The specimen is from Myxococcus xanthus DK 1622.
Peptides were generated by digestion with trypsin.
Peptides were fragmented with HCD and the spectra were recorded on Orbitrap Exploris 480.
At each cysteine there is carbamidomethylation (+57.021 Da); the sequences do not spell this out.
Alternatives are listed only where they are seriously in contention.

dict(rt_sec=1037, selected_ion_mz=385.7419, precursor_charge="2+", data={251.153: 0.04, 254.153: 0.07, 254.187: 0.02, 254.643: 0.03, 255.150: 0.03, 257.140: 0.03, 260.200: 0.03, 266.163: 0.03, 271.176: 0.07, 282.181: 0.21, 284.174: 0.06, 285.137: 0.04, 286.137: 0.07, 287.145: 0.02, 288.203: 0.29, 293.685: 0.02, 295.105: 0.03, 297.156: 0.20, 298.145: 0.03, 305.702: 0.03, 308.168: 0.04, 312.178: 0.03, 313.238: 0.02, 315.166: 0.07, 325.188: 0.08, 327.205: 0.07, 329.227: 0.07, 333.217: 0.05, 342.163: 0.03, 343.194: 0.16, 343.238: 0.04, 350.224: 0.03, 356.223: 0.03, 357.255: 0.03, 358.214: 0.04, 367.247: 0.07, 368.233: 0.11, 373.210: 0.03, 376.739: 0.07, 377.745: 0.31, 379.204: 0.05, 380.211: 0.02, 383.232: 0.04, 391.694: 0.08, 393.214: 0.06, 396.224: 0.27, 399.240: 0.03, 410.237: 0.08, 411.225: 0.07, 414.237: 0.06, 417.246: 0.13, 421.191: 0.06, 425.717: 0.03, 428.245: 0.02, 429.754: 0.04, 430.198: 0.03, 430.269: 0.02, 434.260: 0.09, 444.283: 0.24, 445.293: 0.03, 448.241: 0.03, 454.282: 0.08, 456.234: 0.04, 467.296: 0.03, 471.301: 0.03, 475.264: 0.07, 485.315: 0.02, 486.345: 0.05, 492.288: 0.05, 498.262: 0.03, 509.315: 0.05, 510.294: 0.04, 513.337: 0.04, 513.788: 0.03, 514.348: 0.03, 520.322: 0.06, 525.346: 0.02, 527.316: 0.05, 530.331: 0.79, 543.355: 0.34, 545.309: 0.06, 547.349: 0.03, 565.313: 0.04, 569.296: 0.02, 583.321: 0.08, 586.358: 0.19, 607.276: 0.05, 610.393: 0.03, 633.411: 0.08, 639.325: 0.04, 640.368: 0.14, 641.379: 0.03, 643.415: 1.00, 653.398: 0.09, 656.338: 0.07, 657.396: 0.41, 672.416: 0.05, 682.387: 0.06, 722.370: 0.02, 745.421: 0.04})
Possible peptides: {"INVTVKP": "confident"}
Theoretical neutral mass: 769.4698 Da
Precursor mass error: -0.7 ppm
Intensity explained: 19%
Bonds covered: 5 of 6
Protein: Uncharacterized protein (MXAN_4211, Q1D4N7)
Species: Myxococcus xanthus
Neutral mass: 769.469 Da
Order taken from the database: K6-P7
Assignments: 327.205 (b3) | 343.238 (y3) | 376.739 (parent-H2O++) | 410.237 (b4-H2O) | 411.225 (b4-NH3) | 428.245 (b4) | 444.283 (y4) | 509.315 (b5-H2O) | 510.294 (b5-NH3) | 525.346 (y5-H2O) | 527.316 (b5) | 543.355 (y5) | 640.368 (y6-NH3) | 657.396 (y6)